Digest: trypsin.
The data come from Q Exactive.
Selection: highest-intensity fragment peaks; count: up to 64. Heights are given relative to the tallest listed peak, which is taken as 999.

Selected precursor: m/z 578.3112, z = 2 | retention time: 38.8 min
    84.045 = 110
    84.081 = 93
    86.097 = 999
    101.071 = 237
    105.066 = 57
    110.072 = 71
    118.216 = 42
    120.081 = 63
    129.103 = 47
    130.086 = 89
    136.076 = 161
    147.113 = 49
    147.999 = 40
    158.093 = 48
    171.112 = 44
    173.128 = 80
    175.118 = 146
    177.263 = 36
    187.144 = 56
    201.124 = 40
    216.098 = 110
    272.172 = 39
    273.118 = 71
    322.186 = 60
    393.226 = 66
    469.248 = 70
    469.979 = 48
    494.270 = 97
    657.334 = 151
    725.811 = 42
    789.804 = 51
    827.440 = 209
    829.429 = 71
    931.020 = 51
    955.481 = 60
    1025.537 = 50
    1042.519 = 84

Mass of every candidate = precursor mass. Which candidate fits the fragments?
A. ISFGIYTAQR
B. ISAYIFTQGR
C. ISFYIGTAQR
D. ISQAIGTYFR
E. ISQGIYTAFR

Answer: E

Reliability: confident, 99%
Fragment annotation: 175.118 [y1 +R], 322.186 [y2 +F], 393.226 [y3 +A], 494.270 [y4 +T], 657.334 [y5 +Y], 827.440 [y7 +GI], 1042.519 [y9 +SQ], 201.124 [b2 +IS], 158.093 [y1-NH3], 469.248 [y8-H2O++], 173.128 [a2], 171.112 [internal GI], 216.098 [internal SQ], 273.118 [internal SQG], 84.045 [imm Q-NH3], 86.097 [imm L/I], 101.071 [imm Q], 120.081 [imm F], 136.076 [imm Y]